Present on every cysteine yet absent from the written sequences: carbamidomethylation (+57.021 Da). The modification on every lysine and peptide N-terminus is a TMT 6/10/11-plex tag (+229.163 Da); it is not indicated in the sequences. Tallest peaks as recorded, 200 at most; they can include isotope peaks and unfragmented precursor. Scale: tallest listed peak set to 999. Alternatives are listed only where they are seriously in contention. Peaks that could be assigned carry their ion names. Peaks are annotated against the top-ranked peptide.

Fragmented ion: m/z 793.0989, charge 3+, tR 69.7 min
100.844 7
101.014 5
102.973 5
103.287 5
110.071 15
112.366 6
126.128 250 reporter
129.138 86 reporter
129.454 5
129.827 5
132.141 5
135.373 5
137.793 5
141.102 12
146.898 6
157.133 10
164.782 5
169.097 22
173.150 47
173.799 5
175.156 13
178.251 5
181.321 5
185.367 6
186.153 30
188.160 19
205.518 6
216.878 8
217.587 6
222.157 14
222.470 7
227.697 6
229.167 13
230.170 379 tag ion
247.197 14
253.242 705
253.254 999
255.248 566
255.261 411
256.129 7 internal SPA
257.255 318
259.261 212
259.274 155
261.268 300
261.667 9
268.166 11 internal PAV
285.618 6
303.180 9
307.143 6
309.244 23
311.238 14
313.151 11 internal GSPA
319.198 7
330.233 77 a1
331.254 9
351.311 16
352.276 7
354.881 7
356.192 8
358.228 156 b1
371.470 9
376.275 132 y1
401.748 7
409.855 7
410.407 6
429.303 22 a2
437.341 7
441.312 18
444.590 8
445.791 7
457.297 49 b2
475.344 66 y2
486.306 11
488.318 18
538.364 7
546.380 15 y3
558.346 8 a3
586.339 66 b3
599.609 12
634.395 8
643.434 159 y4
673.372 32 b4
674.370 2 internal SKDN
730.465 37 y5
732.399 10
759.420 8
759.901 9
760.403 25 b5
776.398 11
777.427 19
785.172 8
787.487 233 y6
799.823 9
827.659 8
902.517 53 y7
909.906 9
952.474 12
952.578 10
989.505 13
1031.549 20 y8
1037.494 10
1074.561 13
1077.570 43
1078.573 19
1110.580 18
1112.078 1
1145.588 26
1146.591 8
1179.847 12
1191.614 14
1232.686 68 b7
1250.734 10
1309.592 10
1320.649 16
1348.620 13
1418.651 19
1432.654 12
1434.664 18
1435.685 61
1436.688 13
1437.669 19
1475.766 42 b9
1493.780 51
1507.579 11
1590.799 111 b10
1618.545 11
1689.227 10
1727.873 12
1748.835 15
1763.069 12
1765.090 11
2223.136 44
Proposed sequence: QVESSKDNEN(+0.98)GSPAVK
Conf.: 0.99
Formula: C92[13C]12H172N23[15N]3O36
Calculated mass: 2376.2741 Da
Precursor mass error: +0.3 ppm
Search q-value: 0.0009
Taxon: Mytilus galloprovincialis
Measured neutral mass: 2376.275 Da

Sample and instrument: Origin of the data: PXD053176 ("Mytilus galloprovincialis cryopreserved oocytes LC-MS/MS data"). Taxon: Mytilus galloprovincialis. Experimental condition: material: oocytes; multiplexed conditions: seawater control, DMSO 1.5 M, ethylene glycol 1.5 M, each cryoprotectant with flash freezing or monitored slow freezing; fraction: 3. Digest: trypsin. Mass spectrometer used: LTQ Orbitrap Elite.